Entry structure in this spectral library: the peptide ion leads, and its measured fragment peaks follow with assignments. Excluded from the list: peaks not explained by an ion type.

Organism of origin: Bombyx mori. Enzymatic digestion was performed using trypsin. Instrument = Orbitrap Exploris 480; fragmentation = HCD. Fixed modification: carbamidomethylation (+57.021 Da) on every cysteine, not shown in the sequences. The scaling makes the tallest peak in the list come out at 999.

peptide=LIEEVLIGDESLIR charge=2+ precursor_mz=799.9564
BEGIN PEAKS
175.119 = 148 = y1
199.181 = 524 = a2
213.160 = 39 = int(VL)
215.139 = 35 = int(IE-28)
227.176 = 366 = b2
229.120 = 35 = int(EV)
231.099 = 27 = int(EE-28)
241.083 = 27 = int(EE-18)
243.135 = 93 = int(IE)
259.093 = 191 = int(EE)
288.203 = 34 = y2
340.152 = 73 = int(EEV-18)
342.201 = 42 = int(EVL)
356.219 = 146 = b3
358.162 = 201 = int(EEV)
372.177 = 104 = int(IEE)
443.253 = 38 = int(ESLI)
455.288 = 32 = int(EVLI)
457.267 = 36 = a4
471.247 = 176 = int(IEEV)
485.262 = 247 = b4
488.320 = 99 = y4
556.335 = 84 = a5
566.317 = 40 = b5-18
584.330 = 205 = b5
617.363 = 250 = y5
669.422 = 25 = a6
697.415 = 86 = b6
732.391 = 106 = y6
789.412 = 999 = y7
902.497 = 640 = y8
1015.582 = 730 = y9
1114.648 = 262 = y10
1243.696 = 189 = y11
1354.719 = 33 = y12-18
1372.737 = 330 = y12
END PEAKS
Reliability: very high

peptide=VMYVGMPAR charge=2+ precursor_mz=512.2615
BEGIN PEAKS
112.087 = 119 = imm. R-17
136.076 = 999 = imm. Y
158.093 = 147 = y1-17
175.119 = 701 = y1
203.122 = 603 = a2
231.117 = 291 = b2
326.182 = 212 = y3-17
343.208 = 122 = y3
531.272 = 640 = y5
630.341 = 427 = y6
793.404 = 742 = y7
924.447 = 133 = y8
END PEAKS
Reliability: very high

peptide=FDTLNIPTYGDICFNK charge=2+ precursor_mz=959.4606
BEGIN PEAKS
187.145 = 67 = int(TL-28)
200.140 = 94 = int(LN-28)
215.140 = 69 = int(TL)
228.135 = 145 = int(LN)
261.158 = 61 = y2
263.104 = 152 = b2
329.184 = 108 = int(TLN)
346.140 = 144 = b3-18
364.152 = 232 = b3
408.228 = 46 = y3
459.225 = 62 = b4-18
477.238 = 53 = b4
534.219 = 115 = int(PTYGD)
568.257 = 203 = y4
573.269 = 88 = b5-18
574.254 = 78 = b5-17
591.279 = 134 = b5
647.306 = 47 = int(PTYGDI)
681.342 = 136 = y5
686.351 = 39 = b6-18
704.364 = 99 = b6
853.390 = 110 = y7
1016.455 = 103 = y8
1117.496 = 55 = y9
1196.547 = 75 = y10-18
1197.535 = 77 = y10-17
1214.556 = 999 = y10
1327.641 = 71 = y11
1441.680 = 74 = y12
END PEAKS
Reliability: very high